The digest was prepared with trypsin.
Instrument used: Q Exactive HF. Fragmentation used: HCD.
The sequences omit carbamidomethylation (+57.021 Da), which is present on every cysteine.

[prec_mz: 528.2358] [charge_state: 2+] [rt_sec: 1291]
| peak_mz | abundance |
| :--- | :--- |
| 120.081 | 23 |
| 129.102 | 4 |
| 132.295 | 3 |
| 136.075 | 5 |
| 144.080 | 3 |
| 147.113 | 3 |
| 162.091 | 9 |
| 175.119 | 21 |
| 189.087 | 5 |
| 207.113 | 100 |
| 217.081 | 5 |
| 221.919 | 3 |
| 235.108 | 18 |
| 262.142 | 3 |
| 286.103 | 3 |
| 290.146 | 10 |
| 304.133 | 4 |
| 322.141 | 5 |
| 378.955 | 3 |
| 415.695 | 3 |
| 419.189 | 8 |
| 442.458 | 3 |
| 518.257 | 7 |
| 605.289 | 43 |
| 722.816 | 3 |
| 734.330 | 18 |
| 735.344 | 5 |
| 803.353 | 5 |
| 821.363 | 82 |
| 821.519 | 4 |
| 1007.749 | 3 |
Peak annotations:
175.119 → y1
290.146 → y2
419.189 → y3
518.257 → y4
605.289 → y5
734.330 → y6
821.363 → y7
235.108 → b2
322.141 → b3
803.353 → y7-H2O
304.133 → b3-H2O
207.113 → a2
189.087 → int(SE-CO)
217.081 → int(SE)
120.081 → immonium F
Candidate: SFSESVEDR
P(correct): 0.99
Also possible: none
Mods: none
Formula: C43H66N12O19
Precursor mass error: +0.3 ppm
Observed mass: 1054.457 Da
Stretches of unproven order: S1-F2